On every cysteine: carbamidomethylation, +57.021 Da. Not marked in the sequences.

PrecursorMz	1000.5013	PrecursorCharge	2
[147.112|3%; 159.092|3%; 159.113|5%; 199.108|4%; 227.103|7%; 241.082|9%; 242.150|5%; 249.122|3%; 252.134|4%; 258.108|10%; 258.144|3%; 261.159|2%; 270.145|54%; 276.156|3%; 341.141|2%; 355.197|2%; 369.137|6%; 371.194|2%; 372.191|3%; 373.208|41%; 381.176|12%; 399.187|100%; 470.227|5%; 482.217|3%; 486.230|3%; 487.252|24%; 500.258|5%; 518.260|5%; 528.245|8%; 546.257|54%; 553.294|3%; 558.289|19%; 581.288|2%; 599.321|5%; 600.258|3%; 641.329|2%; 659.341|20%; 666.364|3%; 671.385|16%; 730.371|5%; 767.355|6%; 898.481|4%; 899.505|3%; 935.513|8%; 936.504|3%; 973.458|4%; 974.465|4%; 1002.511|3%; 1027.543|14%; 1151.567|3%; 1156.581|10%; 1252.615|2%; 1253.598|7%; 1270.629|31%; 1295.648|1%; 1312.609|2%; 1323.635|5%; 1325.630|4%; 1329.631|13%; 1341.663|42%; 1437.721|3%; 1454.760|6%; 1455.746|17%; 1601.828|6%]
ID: (fo)-IQEFLANEENILANPEK
Match probability: 85%
PTMs: formylation on the N-terminus; Theoretical neutral mass: 1998.9898 Da; Share of listed intensity explained: 80%; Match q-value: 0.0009; Protein match: OPT oligopeptide transporter (SMACR_03063, A0A8S8ZU29); Organism: Sordaria macrospora; Order not shown by the fragments: I1-Q2, E9-I11
Assigned peaks: y1 = 147.112 | int(PE-CO) = 199.108 | int(PE) = 227.103 | a2 = 242.150 | b2-H2O = 252.134 | int(QE) = 258.108 | y2-H2O = 258.144 | int(FL) = 261.159 | b2 = 270.145 | y2 = 276.156 | y3-H2O = 355.197 | a3 = 371.194 | y3 = 373.208 | b3-H2O = 381.176 | b3 = 399.187 | y4-NH3 = 470.227 | y4 = 487.252 | a4 = 518.260 | b4-H2O = 528.245 | b4 = 546.257 | y5 = 558.289 | b5-H2O = 641.329 | b5 = 659.341 | b6 = 730.371 | b8 = 973.458 | b8 isotope = 974.465 | y9 = 1027.543 | y10 = 1156.581 | y11-H2O = 1252.615 | y11-NH3 = 1253.598 | y11 = 1270.629 | b11-NH3 = 1312.609 | b11 = 1329.631 | y12 = 1341.663 | y13-NH3 = 1437.721 | y13 = 1454.760 | y14 = 1601.828

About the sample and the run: organism=Sordaria macrospora. Sample details: material: mycelium; medium: biomalt maize medium (BMM), liquid; time: 3 days growth; extract: anti-TagRFP-T pulldown, in-gel tryptic digest. The proteins underwent trypsin digestion. Note that the instrument was Q Exactive HF. Fragment peaks have been charge-reduced to 1+ wherever their charge could be determined.